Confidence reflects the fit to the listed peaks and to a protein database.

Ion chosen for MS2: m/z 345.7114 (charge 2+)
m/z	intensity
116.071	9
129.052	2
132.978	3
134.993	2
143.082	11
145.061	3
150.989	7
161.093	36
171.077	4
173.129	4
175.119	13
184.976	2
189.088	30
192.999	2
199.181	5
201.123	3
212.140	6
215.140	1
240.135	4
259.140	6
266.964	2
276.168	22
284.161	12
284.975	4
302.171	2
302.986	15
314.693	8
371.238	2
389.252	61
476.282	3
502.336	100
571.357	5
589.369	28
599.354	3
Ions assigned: 175.119: y1+, 276.168: y2+, 389.252: y3+, 502.336: y4+, 589.369: y5+, 189.088: b2+, 302.171: b3+, 259.140: y2-NH3+, 371.238: y3-H2O+, 571.357: y5-H2O+, 171.077: b2-H2O+, 284.161: b3-H2O+, 161.093: a2+, 173.129: internal SL-CO, 201.123: internal SL, 215.140: internal IT
Interpretation: TSLITR [80%] or TSILTR [15%]
Precursor neutral mass: 689.408 Da

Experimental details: The analysed material came from Homo sapiens. The protease used was trypsin. The method of fragmentation was HCD.